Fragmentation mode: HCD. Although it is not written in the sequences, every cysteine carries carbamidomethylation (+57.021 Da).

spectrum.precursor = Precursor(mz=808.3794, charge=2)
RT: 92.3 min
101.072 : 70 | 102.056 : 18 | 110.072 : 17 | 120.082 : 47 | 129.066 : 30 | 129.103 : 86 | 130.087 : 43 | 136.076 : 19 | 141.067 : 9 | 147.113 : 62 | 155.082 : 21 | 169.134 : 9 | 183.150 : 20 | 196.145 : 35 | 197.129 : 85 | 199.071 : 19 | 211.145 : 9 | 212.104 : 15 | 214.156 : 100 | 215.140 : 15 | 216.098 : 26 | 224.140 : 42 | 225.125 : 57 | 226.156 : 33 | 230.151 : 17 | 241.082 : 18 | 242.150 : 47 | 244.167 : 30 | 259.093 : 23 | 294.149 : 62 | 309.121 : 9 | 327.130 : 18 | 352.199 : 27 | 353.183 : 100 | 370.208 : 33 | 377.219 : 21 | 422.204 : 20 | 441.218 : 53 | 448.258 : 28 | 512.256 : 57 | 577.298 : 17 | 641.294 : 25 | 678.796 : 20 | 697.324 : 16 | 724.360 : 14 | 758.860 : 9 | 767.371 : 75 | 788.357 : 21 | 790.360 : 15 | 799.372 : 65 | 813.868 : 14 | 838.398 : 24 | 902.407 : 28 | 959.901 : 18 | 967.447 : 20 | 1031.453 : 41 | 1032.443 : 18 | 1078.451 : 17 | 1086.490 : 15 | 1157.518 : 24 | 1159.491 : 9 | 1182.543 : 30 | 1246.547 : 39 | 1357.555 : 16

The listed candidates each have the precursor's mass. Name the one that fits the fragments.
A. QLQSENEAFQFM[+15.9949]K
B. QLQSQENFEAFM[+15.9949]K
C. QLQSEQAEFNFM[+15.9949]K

Which one? B, QLQSQENFEAFM[+15.9949]K. Match counts for b and y ions: 7 for A, 11 for B and 8 for C.

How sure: secure
Peak annotations: a1 at 101.072, E immonium at 102.056, F immonium at 120.082, y1-18 at 129.103, y1-17 at 130.087, y1 at 147.113, a2 at 214.156, int(QS) at 216.098, b2-18 at 224.140, b2-17 at 225.125, y2-64 at 230.151, b2 at 242.150, y2 at 294.149, b3-18 at 352.199, b3-17 at 353.183, b3 at 370.208, y3-64 at 377.219, y3 at 441.218, y4-64 at 448.258, y4 at 512.256, y5-64 at 577.298, y5 at 641.294, y11-18^2+ at 678.796, b6-17 at 697.324, y6 at 788.357, prec-18^2+ at 799.372, y7 at 902.407, y8 at 1031.453, b9-18 at 1086.490, b10-18 at 1157.518, y10-64 at 1182.543, y10 at 1246.547